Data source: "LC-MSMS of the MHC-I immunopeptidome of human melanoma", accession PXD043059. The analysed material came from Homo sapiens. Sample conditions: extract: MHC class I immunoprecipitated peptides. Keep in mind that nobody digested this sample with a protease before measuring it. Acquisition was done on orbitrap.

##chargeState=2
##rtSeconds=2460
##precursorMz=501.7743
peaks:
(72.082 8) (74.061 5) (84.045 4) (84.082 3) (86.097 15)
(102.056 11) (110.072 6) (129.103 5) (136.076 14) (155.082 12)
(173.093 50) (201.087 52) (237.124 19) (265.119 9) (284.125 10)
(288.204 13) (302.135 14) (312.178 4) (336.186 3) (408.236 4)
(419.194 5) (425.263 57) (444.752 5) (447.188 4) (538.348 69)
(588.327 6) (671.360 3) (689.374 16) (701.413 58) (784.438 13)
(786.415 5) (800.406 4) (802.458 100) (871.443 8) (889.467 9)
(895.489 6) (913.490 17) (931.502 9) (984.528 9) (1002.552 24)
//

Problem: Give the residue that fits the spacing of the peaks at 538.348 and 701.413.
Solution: Subtraction gives 163.065, which matches the residue mass of tyrosine (Y) (163.063).

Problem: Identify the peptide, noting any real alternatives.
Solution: AETYLHRI - 0.99

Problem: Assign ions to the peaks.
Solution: 74.061 (imm(T)), 84.045 (imm(E-H2O)), 86.097 (imm(L/I)), 102.056 (imm(E)), 110.072 (imm(H)), 136.076 (imm(Y)), 173.093 (a2), 201.087 (b2), 237.124 (int TY-CO), 265.119 (int TY), 284.125 (b3-H2O), 288.204 (y2), 302.135 (b3), 408.236 (y3-NH3), 425.263 (y3), 447.188 (b4-H2O), 538.348 (y4), 701.413 (y5), 802.458 (y6), 871.443 (b7), 913.490 (y7-H2O), 931.502 (y7)

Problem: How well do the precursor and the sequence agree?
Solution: The mass error is +4.6 ppm, as the calculated m/z is 501.7720.

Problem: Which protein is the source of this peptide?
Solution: Probable ATP-dependent RNA helicase DDX6 (DDX6, P26196), residues 415 to 422.

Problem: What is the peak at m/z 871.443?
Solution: That peak, m/z 871.443, is b7: the first 7 residues (AETYLHR), charge 1+.